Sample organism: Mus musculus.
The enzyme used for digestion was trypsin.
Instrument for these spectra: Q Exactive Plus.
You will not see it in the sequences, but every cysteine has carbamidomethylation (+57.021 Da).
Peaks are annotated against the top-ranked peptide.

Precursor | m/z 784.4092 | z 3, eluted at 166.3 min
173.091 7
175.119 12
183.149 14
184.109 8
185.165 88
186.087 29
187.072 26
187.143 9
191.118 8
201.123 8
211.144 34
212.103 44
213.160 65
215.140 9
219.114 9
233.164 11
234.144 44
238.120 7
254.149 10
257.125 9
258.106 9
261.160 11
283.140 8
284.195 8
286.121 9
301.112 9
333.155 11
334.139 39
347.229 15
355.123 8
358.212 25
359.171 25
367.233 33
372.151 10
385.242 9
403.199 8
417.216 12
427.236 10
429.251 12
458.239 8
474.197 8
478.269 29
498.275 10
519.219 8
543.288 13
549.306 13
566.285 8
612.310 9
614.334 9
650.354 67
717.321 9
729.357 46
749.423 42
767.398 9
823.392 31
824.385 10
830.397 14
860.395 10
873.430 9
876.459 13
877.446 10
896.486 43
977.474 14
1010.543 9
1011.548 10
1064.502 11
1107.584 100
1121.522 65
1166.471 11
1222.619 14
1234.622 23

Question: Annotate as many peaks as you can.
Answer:
mz,ion
234.144,y2
347.229,y3
478.269,y4
549.306,y5
650.354,y6
749.423,y7
896.486,y8
1010.543,y9
1107.584,y10
1222.619,y11
213.160,b2
284.195,b3
385.242,b4
367.233,b4-H2O
498.275,b5-H2O
185.165,a2
173.091,internal AT
183.149,internal PL-CO
184.109,internal PN-CO
186.087,internal AN
187.072,internal AD
191.118,internal FA-CO
201.123,internal VT
211.144,internal PL
212.103,internal PN
219.114,internal FA
233.164,internal LF-CO
257.125,internal ANA
261.160,internal LF
301.112,internal NAD
333.155,internal FAN
358.212,internal PLF
359.171,internal PNF
372.151,internal ANAD
403.199,internal VATM
417.216,internal TAML
429.251,internal PLFA
458.239,internal PNFV
474.197,internal DPNF
543.288,internal PLFAN
1011.548,y9 iso1

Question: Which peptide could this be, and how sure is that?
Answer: {"LVATMPLFANADPNFVTAMLSK": "99%"}

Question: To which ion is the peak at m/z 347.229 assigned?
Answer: That's y3 at m/z 347.229, in other words the last 3 residues (LSK), charge 1+.